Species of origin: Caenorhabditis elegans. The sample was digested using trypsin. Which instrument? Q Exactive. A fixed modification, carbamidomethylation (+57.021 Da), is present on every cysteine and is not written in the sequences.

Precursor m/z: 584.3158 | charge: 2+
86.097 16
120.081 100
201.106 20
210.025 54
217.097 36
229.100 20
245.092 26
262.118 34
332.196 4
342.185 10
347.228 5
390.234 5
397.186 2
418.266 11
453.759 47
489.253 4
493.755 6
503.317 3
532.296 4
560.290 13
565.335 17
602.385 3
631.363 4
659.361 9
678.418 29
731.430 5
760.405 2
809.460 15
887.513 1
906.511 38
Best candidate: FNPMLFAVTK
Confidence: high
Mods: none; Matched intensity: 77%; Organism: Caenorhabditis elegans; Stretches of unproven order: F1-N2, V8-K10
Fragment annotation: {"86.10": "L/I immonium", "120.08": "F immonium", "201.11": "int PM-CO", "229.10": "int PM", "245.09": "b2-NH3", "262.12": "b2", "332.20": "int LFA", "342.19": "int PML", "347.23": "y3", "418.27": "y4", "453.76": "y8^2", "489.25": "int PMLF", "560.29": "int PMLFA", "565.34": "y5", "659.36": "int PMLFAV", "678.42": "y6", "809.46": "y7", "906.51": "y8"}